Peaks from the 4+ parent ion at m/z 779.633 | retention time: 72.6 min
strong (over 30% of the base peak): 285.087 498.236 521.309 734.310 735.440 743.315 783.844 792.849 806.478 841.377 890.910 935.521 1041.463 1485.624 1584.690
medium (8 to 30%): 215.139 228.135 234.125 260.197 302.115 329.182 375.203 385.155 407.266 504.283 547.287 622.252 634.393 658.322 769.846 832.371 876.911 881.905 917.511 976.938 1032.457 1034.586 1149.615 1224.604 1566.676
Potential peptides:
- ELC[Carbamidomethyl]SAC[Carbamidomethyl]HNERLDVPVWDVEATLNFLK [99%]
PTMs: carbamidomethylation on C3 and carbamidomethylation on C6
Share of listed intensity explained: 89%
Bonds covered: 13 of 25
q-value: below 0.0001
Source protein: Sulfhydryl oxidase 1 (QSOX1, O00391)
Position in protein: 507-532
Protein's organism: Homo sapiens
Neutral mass: 3114.503 Da
Peaks accounted for: 260.197: y2 +LK, 407.266: y3 +F, 521.309: y4 +N, 634.393: y5 +L, 735.440: y6 +T, 806.478: y7 +A, 935.521: y8 +E, 1034.586: y9 +V, 1149.615: y10 +D, 1485.624: b12, 743.315: b12 2+, 1584.690: b13 +V, 792.849: b13 2+, 841.377: b14 2+ +P, 890.910: b15 2+ +V, 1041.463: b17 2+ +WD, 504.283: y4-NH3, 917.511: y8-H2O, 385.155: b3-H2O, 734.310: b12-H2O 2+, 1566.676: b13-H2O, 783.844: b13-H2O 2+, 832.371: b14-H2O 2+, 881.905: b15-H2O 2+, 1032.457: b17-H2O 2+, 215.139: a2, 228.135: int LN, 302.115: int WD, 329.182: int TLN, 375.203: int LNF, 498.236: int PVWD

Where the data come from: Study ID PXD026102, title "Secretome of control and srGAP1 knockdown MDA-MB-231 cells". Species of origin: Homo sapiens. Sample conditions: strain: MDA-MB-231; material: conditioned medium (secretome); health: breast cancer; time: 48 h conditioning. Digestion enzyme: trypsin. The instrument in this experiment was Q Exactive HF.